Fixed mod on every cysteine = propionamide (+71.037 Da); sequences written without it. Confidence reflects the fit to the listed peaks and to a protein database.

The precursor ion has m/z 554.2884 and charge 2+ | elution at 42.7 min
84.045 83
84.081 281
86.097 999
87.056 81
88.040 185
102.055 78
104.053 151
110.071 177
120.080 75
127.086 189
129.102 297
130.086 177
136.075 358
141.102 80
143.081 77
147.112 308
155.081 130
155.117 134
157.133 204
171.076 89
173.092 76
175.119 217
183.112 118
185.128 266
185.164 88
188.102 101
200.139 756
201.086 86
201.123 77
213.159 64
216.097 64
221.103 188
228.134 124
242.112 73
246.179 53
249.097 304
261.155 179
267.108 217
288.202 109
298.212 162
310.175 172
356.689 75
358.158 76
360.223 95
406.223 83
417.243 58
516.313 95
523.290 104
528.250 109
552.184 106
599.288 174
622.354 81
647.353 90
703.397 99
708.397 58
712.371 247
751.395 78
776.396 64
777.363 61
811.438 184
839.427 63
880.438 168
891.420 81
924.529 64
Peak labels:
mz,ion
147.112,y(1) +K
261.155,y(3) +GG
360.223,y(4) +V
523.290,y(5) +Y
622.354,y(6) +V
751.395,y(7) +E
880.438,y(8) +E
228.134,b(2) +NI
129.102,y(1)-H2O
130.086,y(1)-NH3
87.056,a(1)
200.139,a(2)
358.158,int. EEV
84.045,E-H2O immonium
84.081,K-NH3 immonium
86.097,L/I immonium
102.055,E immonium
136.075,Y immonium
Top candidate: NIEEVYVGGK (confidence 0.99)
Chemical formula: C49H78N12O17
Calculated mass: 1106.5608 Da
Precursor mass error: +1.3 ppm
Cleavages seen: 7 of 9
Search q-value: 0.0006
Observed mass: 1106.562 Da
Residues whose order the peaks leave open: N1-I2

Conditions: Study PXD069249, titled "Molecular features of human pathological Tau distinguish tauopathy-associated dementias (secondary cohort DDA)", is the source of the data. The analysed material came from Homo sapiens. Brain homogenised, sarkosyl-insoluble fraction isolated, FASP digestion with trypsin, C18 desalting; nanoLC (120 min gradient, C18) on Q Exactive, label-free DDA with HCD. The sample: material: brain tissue, Brodmann area 39; extract: sarkosyl-insoluble fraction; clinical group: progressive supranuclear palsy. Protease for the digest: trypsin. Mass spectrometer Q Exactive HF, fragmentation HCD.